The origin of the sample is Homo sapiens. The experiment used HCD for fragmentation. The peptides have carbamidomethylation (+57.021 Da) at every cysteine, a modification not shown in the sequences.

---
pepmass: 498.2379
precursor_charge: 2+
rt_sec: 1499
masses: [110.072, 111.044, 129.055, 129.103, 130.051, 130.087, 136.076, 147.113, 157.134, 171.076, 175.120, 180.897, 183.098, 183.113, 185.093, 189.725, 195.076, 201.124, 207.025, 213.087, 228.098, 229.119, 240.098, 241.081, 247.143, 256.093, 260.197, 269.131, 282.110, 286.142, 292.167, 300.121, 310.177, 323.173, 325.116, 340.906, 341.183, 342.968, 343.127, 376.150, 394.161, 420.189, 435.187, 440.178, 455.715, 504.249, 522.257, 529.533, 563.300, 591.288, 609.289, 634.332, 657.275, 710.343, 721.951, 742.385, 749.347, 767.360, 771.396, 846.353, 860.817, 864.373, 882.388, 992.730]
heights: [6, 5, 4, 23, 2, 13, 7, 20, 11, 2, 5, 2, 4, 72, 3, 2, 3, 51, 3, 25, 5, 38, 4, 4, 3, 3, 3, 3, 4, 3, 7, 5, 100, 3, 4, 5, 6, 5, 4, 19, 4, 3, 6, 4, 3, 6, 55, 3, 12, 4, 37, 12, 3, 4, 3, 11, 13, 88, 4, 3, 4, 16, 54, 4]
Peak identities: {"y1 +K": 147.11, "y2 +Y": 310.18, "y4 +PD": 522.26, "y5 +S": 609.29, "y6 +T": 710.34, "y7 +G": 767.36, "y8 +D": 882.39, "b2 +LD": 229.12, "b3 +G": 286.14, "y1-18": 129.10, "y1-17": 130.09, "y2-18": 292.17, "y4-18": 504.25, "y7-18": 749.35, "y8-18": 864.37, "a2": 201.12, "int SP": 185.09, "int PD": 213.09, "int SPD-18": 282.11, "int SPD": 300.12, "int PDY": 376.15, "imm. Y": 136.08}
Call: LDGTSPDYK [high, 99%]
Mods: none
Mass error: +0.5 ppm
Precursor neutral mass: 994.461 Da
Order not fixed by the main ion series: P6-D7